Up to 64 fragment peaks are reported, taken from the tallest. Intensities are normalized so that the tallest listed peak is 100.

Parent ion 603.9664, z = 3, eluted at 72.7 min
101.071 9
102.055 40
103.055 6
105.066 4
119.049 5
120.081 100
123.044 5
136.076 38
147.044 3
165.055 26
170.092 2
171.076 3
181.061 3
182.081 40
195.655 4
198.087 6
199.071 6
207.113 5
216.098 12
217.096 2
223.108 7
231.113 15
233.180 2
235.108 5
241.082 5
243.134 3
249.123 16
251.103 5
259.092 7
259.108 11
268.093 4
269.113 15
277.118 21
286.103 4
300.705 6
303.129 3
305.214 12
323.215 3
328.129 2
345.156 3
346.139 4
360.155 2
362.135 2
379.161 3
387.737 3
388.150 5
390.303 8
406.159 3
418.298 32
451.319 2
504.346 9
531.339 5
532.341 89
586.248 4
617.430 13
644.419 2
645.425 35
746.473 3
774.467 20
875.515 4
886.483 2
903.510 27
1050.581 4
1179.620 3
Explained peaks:
101.07	immonium Q
102.06	immonium E
120.08	immonium F
136.08	immonium Y
182.08	y1
198.09	internal-SQ-H2O
207.11	internal-FS-CO
216.10	internal-SQ
217.10	internal-FS-H2O
235.11	internal-FS
241.08	internal-EE-H2O
243.13	internal-IE
249.12	internal-EF-CO
251.10	y2-H2O
259.09	internal-EE
259.11	internal-EF-H2O
269.11	y2
277.12	internal-EF
303.13	internal-SQS
305.21	whole tag
379.16	y3-H2O
388.15	internal-EEF-H2O
390.30	a1
406.16	internal-EEF
418.30	b1
504.35	a2
532.34	b2
617.43	a3
645.43	b3
746.47	a4
774.47	b4
875.52	a5
886.48	b5-NH3
903.51	b5
1050.58	b6
1179.62	b7
Ranked matches:
  [TMTpro]-LNIEEFEFSQSY - 0.99
Mods: a TMTpro tag on the N-terminus | Monoisotopic mass: 1808.8793 Da | Precursor mass error: -1.1 ppm | Share of listed intensity explained: 82% | Backbone bonds with an ion: 9 of 11 | From protein: Bleomycin hydrolase (BLMH, Q13867) | Location: 90-101 | Species: Homo sapiens | Termini: one end was not made by the enzyme | Residues whose order the peaks leave open: F8-Q10

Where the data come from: The sample comes from Homo sapiens. Experimental condition: strain: HEK293; material: cells; fraction: 8. Peptides were produced with trypsin as the protease. For these measurements the instrument was Q Exactive and fragmentation was done by HCD.